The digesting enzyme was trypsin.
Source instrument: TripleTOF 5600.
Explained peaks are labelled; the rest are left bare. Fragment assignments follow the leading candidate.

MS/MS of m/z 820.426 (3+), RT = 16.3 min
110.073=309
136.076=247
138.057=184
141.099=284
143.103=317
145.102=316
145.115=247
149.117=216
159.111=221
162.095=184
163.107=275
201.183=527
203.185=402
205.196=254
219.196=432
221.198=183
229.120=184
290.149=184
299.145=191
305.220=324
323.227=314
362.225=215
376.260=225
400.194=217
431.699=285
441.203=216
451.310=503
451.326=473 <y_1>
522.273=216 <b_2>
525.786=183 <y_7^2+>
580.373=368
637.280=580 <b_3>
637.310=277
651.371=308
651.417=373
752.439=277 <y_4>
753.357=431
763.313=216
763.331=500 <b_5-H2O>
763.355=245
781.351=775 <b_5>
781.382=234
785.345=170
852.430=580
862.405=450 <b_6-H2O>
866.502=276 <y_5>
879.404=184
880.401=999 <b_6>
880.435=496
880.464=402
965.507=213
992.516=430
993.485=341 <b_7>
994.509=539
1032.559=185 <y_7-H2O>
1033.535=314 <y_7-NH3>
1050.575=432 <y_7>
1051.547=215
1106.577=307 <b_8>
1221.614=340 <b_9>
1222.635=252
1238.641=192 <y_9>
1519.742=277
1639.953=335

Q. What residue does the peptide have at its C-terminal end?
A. Lysine (K)

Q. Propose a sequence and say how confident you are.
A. [iTRAQ8plex]-GC[Carbamidomethyl]DGSVLLDSTPSNTAEK[iTRAQ8plex], probability 99%

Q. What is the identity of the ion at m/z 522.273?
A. Ion b_2 is the peak at m/z 522.273: the first 2 residues (GC), charge 1+.

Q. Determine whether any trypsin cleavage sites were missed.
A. No missed cleavages.